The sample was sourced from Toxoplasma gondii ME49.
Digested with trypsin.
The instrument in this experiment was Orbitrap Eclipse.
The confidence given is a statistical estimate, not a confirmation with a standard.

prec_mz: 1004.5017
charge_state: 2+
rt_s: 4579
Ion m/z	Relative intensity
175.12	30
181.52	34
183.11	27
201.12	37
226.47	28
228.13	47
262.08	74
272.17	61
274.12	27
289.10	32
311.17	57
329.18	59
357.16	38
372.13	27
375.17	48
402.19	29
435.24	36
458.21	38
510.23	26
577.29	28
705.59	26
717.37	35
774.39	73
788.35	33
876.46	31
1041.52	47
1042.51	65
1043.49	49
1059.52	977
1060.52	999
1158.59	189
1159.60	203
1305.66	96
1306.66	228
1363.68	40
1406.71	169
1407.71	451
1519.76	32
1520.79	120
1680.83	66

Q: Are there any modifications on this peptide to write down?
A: Yes, namely carbamidomethylation on C5.

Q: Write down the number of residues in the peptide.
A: Peptide length = 19 residues.

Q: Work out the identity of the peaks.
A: {"y10 iso1": 1060.52, "y10": 1059.52, "y11 iso1": 1159.60, "y11": 1158.59, "y13": 1406.71, "y12": 1305.66, "int(TC(cam))": 262.08, "y7": 774.39, "y10-NH3": 1042.51, "y2": 272.17, "b4": 329.18, "b4-H2O": 311.17, "int(TC(cam)I)": 375.17, "b3": 228.13, "y10-H2O": 1041.52, "int(TC(cam)I-H2O)": 357.16, "int(VT)": 201.12, "y3": 435.24, "y6": 717.37, "y1": 175.12, "int(VT-H2O)": 183.11, "int(C(cam)I)": 274.12}

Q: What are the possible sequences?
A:
- GAVTC(cam)ITFVPSTGPGQYPR: 0.99

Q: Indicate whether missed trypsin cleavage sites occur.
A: Missed sites: 0.

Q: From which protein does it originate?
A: Myosin F (TGME49_278870, A0A125YRU2), residues 1805 to 1823.